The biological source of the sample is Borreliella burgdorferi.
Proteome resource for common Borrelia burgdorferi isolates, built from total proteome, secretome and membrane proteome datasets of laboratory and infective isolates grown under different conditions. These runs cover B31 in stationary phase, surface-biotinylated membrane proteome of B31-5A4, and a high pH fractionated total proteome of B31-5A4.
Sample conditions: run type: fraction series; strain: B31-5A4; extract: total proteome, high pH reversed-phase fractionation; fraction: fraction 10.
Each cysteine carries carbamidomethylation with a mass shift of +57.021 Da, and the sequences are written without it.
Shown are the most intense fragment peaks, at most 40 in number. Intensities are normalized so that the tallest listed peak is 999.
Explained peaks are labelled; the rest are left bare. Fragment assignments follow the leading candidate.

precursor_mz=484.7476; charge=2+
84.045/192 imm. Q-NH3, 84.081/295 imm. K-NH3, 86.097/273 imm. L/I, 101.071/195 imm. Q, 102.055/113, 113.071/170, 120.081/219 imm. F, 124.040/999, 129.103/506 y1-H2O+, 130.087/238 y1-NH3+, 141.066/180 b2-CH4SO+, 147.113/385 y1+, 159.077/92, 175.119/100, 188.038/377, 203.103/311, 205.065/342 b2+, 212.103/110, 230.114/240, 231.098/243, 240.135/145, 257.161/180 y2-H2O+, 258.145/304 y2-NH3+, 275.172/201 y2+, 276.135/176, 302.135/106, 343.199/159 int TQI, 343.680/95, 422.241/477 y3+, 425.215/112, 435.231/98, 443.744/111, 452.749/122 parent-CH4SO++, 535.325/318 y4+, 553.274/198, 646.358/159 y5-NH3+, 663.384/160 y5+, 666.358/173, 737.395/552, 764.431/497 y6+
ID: GM[+15.9949]TQIFQK
How sure: high, 99%
Modified residues: oxidation on M2
Molecular formula: C42H69N11O13S
Calculated monoisotopic mass: 967.4797 Da
Intensity explained: 54%
Bonds covered: 6 of 7